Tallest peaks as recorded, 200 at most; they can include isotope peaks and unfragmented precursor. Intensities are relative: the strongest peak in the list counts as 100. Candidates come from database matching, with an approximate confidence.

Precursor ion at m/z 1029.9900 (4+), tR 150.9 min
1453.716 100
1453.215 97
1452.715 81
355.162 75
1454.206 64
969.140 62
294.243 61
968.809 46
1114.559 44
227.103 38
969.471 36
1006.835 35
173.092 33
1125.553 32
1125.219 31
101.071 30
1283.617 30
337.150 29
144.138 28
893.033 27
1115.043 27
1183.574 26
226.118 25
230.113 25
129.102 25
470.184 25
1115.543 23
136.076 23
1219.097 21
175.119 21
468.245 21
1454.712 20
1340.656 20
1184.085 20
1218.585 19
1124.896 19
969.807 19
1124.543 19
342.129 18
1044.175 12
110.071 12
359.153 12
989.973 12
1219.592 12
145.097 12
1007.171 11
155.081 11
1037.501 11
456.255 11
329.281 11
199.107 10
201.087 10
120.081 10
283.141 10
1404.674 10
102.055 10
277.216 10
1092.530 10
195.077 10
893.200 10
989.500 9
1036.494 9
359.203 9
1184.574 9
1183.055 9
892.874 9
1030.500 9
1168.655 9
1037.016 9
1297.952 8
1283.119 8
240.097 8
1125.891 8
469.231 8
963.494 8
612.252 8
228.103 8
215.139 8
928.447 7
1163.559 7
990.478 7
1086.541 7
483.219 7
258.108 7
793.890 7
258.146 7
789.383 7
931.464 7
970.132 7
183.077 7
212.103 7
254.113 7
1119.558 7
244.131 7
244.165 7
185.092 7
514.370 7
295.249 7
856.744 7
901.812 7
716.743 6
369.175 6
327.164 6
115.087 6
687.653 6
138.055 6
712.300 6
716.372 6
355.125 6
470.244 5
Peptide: EAATQEDPEQ[Deamidated]LPELEAHGVSESEGEERPVAEEEILLR
ID confidence: medium
Competing matches: EAATQEDPEQLPELEAHGVSESEGEERPVAEEEILLR via the M+1 peak, very low
From protein: U3 small nucleolar RNA-associated protein 14 homolog A (UTP14A, Q9BVJ6) | Organism: Homo sapiens | Neutral mass: 4115.931 Da
Assigned peaks for the leading candidate: immonium Q 101.071 | a1 102.055 | immonium H 110.071 | a2 173.092 | y1 175.119 | b2-H2O 183.077 | b2 201.087 | a3 244.131 | b3-H2O 254.113 | internal-EDP 342.129 | b4-H2O 355.162 | internal-TQE 359.153 | internal-PEQ[Deamidated]L 469.231 | internal-QEDP 470.184 | b5-H2O 483.219 | y4 514.370 | b6-H2O 612.252 | y26³⁺ 968.809 | y26³⁺ isotope 969.140 | y26³⁺ 2nd isotope 969.471 | y26³⁺ 3rd isotope 969.807 | y18²⁺ 1036.494 | y29³⁺ 1092.530 | y20²⁺ 1114.559 | y30³⁺ 1124.896 | y10 1168.655 | y22²⁺ 1218.585 | y22²⁺ isotope 1219.097 | y22²⁺ 2nd isotope 1219.592 | y23²⁺ 1283.119 | y26²⁺ 1452.715 | y26²⁺ isotope 1453.215 | y26²⁺ 2nd isotope 1453.716 | y26²⁺ 3rd isotope 1454.206

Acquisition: Species: Homo sapiens. Recorded for this sample: material: peripheral blood mononuclear cells; treatment: inflammatory stimulation; extract: nuclear proteins; method: Q Exactive LC-MS/MS. Peptides were generated by digestion with trypsin. Ions fragmented via HCD.